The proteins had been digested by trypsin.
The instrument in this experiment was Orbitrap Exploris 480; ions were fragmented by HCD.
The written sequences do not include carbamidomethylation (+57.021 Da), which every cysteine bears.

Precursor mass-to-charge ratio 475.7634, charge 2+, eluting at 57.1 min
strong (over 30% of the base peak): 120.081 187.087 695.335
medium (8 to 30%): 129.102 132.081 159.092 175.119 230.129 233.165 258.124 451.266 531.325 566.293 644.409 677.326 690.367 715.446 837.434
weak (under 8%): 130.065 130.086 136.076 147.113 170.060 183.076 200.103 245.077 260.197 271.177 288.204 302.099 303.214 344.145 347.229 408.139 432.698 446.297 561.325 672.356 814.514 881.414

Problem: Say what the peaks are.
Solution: 120.08 Imm-F | 233.17 a2 | 690.37 y6 | 837.43 y7 | 129.10 y1-H2O | 347.23 y3 | 147.11 y1 | 344.15 internal-EDV | 446.30 y4 | 561.33 y5 | 260.20 y2 | 672.36 y6-H2O | 130.09 y1-NH3

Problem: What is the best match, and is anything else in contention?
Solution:
1. LFEDVSLK (prob. 99%)
Another precursor seems to contribute: AQLDDAVALVEKR (3+), giving 175.12 y1 | 200.10 b2 | 303.21 y2 | 531.33 y4 | 644.41 y5 | 715.45 y6 | 814.51 y7